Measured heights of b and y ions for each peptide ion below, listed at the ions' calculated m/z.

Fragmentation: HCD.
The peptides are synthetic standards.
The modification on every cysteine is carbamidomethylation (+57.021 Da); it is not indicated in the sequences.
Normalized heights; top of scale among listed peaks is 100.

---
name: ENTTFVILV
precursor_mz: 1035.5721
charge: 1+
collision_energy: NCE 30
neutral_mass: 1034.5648
mz: [805.409,692.325,593.257,446.188,345.140,244.093,231.170]
intensity: [39.6,100.0,56.9,62.1,37.9,32.8,29.3]
ion: ["b7","b6","b5","b4","b3","b2","y2"]

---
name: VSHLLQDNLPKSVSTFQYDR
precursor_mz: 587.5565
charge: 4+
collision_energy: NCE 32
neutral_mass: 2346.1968
mz: [1117.600,1102.516,1020.547,916.416,907.463,829.384,810.441,793.420,759.917,728.336,716.401,678.393,666.867,664.336,581.268,550.335,510.777,453.209,437.251,397.214,364.672,324.167,291.138,290.146,227.108,187.108,175.119]
intensity: [1.0,4.0,43.0,4.0,21.0,6.0,5.0,13.0,4.0,24.0,5.0,9.0,7.0,9.0,100.0,12.0,4.0,86.0,15.0,1.0,8.0,16.0,4.0,14.0,2.0,4.0,29.0]
ion: ["b10","y9","b9","y7","b8","y6","b15^2","b7","b14^2","y5","b13^2","b6","b12^2","y11^2","y4","b5","b9^2","y3","b4","b7^2","y5^2","b3","y4^2","y2","y3^2","b2","y1"]

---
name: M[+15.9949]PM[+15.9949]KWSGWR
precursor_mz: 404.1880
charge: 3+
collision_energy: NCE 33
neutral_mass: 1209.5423
mz: [966.461,819.426,691.331,532.261,505.252,483.734,418.220,410.217,361.198,253.130,245.095,209.614,175.119]
intensity: [2.0,17.0,36.0,8.0,100.0,5.0,68.0,7.0,21.0,14.0,10.0,2.0,33.0]
ion: ["y7","y6","y5","y8^2","y4","y7^2","y3","y6^2","y2","y4^2","b2","y3^2","y1"]

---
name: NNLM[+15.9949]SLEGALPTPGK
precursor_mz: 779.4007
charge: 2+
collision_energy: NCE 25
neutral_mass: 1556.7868
mz: [1329.708,1257.614,1216.624,1069.589,1059.514,982.557,946.430,875.393,869.473,818.371,740.430,722.379,689.329,683.409,665.358,612.372,608.816,576.245,499.287,489.213,402.235,342.177,301.187,229.093,204.134,147.113]
intensity: [15.0,9.0,50.0,61.0,22.0,20.0,17.0,2.0,50.0,8.0,47.0,1.0,8.0,7.0,14.0,28.0,3.0,7.0,100.0,25.0,9.0,42.0,96.0,47.0,4.0,4.0]
ion: ["y13","b12","y12","y11","b10","y10","b9","b8","y9","b7","y8","y14^2","b6","y7","y13^2","y6","y12^2","b5","y5","b4","y4","b3","y3","b2","y2","y1"]

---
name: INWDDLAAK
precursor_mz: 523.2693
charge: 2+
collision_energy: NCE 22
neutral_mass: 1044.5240
mz: [932.447,828.389,818.404,644.267,632.325,517.298,466.727,414.214,409.706,402.271,289.187,228.134,218.150,147.113]
intensity: [37.0,1.0,100.0,1.0,22.0,8.0,14.0,4.0,5.0,3.0,4.0,56.0,4.0,4.0]
ion: ["y8","b7","y7","b5","y6","y5","y8^2","b3","y7^2","y4","y3","b2","y2","y1"]

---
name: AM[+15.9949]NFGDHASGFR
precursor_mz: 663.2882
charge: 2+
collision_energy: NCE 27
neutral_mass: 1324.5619
mz: [1151.458,1107.497,993.454,860.336,846.385,789.364,674.337,627.770,554.252,537.278,497.230,480.191,466.241,423.696,379.209,337.672,333.123,322.187,219.080,175.119]
intensity: [7.0,73.0,42.0,9.0,100.0,20.0,54.0,24.0,82.0,26.0,17.0,10.0,31.0,6.0,12.0,3.0,26.0,3.0,32.0,14.0]
ion: ["b11","y10","y9","b8","y8","y7","y6","y11^2","y10^2","y5","y9^2","b4","y4","y8^2","y3","y6^2","b3","y2","b2","y1"]

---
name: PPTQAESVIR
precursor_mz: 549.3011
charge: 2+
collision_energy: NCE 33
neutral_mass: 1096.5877
mz: [1000.542,923.483,903.489,810.399,802.442,711.331,674.383,624.299,603.346,500.775,495.256,474.303,452.248,424.219,401.725,387.271,296.160,288.203,195.113,175.119]
intensity: [45.0,4.0,39.0,7.0,29.0,3.0,36.0,4.0,16.0,100.0,3.0,17.0,6.0,6.0,3.0,2.0,6.0,4.0,7.0,22.0]
ion: ["y9","b9","y8","b8","y7","b7","y6","b6","y5","y9^2","b5","y4","y8^2","b4","y7^2","y3","b3","y2","b2","y1"]

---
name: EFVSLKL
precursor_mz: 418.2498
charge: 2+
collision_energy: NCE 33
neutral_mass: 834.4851
mz: [706.450,559.381,460.313,373.281,280.194,277.118,260.197,132.102]
intensity: [2.0,34.0,86.0,19.0,2.0,13.0,100.0,7.0]
ion: ["y6","y5","y4","y3","y5^2","b2","y2","y1"]